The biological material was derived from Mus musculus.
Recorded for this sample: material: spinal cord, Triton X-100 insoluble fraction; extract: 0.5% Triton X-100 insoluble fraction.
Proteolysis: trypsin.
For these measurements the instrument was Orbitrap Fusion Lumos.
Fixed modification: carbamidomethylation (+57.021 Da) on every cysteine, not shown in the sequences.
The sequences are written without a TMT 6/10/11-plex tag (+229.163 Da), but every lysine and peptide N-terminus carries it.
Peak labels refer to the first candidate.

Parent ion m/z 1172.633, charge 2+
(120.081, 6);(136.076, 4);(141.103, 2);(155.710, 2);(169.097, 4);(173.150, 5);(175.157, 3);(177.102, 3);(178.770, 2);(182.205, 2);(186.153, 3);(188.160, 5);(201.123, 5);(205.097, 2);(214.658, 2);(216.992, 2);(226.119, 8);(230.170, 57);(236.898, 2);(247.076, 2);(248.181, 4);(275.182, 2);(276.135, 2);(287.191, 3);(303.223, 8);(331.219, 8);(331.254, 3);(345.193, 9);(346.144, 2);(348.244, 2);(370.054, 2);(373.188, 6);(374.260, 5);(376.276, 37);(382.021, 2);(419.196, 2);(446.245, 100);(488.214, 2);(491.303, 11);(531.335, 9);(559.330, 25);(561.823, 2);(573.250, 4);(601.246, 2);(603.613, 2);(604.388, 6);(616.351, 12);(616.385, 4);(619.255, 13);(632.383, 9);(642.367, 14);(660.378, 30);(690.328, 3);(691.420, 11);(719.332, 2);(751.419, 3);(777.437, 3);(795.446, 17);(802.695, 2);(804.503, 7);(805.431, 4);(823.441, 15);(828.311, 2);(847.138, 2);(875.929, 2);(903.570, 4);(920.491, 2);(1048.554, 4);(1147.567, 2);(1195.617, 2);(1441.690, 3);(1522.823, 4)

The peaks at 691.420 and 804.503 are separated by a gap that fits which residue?
Taking the difference yields 113.083, in agreement with leucine or isoleucine (L/I), residue mass 113.084.

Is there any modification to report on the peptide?
No, nothing to report.

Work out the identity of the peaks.
376.276 [y1 +K], 491.303 [y2 +D], 604.388 [y3 +I], 691.420 [y4 +S], 804.503 [y5 +I], 903.570 [y6 +V], 331.219 [b1 +T], 446.245 [b2 +D], 559.330 [b3 +I], 660.378 [b4 +T], 823.441 [b5 +Y], 920.491 [b6 +P], 1048.554 [b8 +AG], 1195.617 [b9 +F], 1441.690 [b11 +MD], 642.367 [b4-H2O], 805.431 [b5-H2O], 303.223 [a1], 531.335 [a3], 632.383 [a4], 795.446 [a5], 141.103 [internal PA-CO], 169.097 [internal PA], 177.102 [internal GF-CO], 201.123 [internal IS], 205.097 [internal GF], 226.119 [internal PAG], 247.076 [internal MD], 276.135 [internal AGF], 346.144 [internal MDV], 373.188 [internal PAGF], 619.255 [internal PAGFMD], 120.081 [F immonium], 136.076 [Y immonium], 230.170 [intact tag]

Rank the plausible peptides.
TDITYPAGFMDVISIDK, probability 0.99